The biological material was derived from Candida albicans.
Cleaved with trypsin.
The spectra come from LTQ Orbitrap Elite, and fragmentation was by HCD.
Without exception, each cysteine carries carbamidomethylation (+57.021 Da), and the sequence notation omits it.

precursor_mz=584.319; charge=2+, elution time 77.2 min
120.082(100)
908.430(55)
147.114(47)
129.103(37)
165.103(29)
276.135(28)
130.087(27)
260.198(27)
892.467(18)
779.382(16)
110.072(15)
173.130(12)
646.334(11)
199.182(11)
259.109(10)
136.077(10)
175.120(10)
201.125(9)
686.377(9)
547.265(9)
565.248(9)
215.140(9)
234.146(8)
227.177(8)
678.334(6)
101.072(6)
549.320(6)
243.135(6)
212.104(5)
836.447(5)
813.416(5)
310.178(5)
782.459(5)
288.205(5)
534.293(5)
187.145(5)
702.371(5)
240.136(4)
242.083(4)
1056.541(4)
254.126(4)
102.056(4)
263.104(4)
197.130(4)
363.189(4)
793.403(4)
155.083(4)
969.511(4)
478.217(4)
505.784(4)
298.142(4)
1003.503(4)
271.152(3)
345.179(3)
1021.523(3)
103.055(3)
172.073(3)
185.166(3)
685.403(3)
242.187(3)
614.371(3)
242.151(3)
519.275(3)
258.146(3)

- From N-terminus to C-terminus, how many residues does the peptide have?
  The peptide has 9 residues.

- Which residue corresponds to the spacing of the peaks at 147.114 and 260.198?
  Observed difference: 113.084. Matching residue: leucine or isoleucine (L/I). Residue mass: 113.084.

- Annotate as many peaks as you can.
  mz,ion
102.056,imm(E)
120.082,imm(F)
129.103,y1-H2O+
130.087,y1-NH3+
147.114,y1+
242.187,y2-H2O+
254.126,b2-NH3+
260.198,y2+
263.104,int. FD
271.152,b2+
547.265,b4+
646.334,b5+
793.403,b6+
908.430,b7+
1003.503,b8-H2O+
1021.523,b8+

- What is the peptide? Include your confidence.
  * NRFEVFDIK (strong)
Probable co-eluting peptide: FQITLSDESK, 2+, precursor 584.30. Ions: y2+ 234.146, b2+ 276.135, y3+ 363.189, y4+ 478.217, y5+ 565.248, y6+ 678.334, y7+ 779.382, y8+ 892.467